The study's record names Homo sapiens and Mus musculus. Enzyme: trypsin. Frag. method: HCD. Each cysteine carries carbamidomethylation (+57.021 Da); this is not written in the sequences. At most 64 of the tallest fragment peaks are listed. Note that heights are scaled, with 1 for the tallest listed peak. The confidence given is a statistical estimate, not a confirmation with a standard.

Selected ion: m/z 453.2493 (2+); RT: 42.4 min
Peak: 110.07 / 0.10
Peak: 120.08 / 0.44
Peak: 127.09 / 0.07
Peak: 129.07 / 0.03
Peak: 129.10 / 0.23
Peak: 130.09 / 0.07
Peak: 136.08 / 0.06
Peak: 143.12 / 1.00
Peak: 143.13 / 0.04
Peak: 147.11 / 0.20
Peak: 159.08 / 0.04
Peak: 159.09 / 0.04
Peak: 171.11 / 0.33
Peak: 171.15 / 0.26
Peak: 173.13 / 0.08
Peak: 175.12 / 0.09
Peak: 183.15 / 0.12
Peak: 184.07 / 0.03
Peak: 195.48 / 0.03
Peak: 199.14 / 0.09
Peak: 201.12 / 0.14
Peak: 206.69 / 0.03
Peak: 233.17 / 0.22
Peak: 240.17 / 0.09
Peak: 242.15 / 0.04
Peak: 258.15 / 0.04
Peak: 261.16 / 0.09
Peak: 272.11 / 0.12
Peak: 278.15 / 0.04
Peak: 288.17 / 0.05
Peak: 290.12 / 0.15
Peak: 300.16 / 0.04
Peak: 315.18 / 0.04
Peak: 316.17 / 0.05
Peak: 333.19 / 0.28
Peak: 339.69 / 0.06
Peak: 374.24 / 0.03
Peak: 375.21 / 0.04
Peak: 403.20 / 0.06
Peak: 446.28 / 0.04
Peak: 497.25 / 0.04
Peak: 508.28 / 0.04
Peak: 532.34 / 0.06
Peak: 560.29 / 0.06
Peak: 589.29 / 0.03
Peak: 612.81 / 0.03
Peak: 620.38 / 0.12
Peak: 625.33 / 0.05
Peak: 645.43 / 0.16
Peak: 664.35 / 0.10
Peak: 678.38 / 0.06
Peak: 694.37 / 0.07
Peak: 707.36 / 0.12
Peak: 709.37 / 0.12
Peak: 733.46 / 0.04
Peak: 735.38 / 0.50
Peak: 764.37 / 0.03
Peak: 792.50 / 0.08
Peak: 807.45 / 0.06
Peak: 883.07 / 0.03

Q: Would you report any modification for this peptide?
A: No.

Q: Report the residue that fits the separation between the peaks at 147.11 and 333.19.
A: Subtraction gives 186.08, which matches the residue mass of tryptophan (W) (186.08).

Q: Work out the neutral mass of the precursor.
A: 904.484 Da [(m/z − 1.00728) × 2].

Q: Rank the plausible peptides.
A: AVASMIWK
Confidence in the match: fairly confident

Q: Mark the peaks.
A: {"a2": 143.12, "y6": 735.38, "b2": 171.11, "y2": 333.19, "y1-H2O": 129.10, "y1": 147.11, "int(ASM)": 290.12, "int(ASM-H2O)": 272.11, "y5": 664.35, "y1-NH3": 130.09, "y4-NH3": 560.29, "int(ASMI)": 403.20, "y2-NH3": 316.17, "b3": 242.15, "y2-H2O": 315.18, "imm W": 159.09, "y3": 446.28}

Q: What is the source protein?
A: Mitochondrial intermediate peptidase (Mipep, A6H611, Mus musculus), residues 638 to 645.

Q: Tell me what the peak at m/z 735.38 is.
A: m/z 735.38 is due to y6, that is, the last 6 residues (ASMIWK), charge 1+.

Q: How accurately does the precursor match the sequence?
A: We calculate m/z 453.2493, so the error is 0.0 ppm.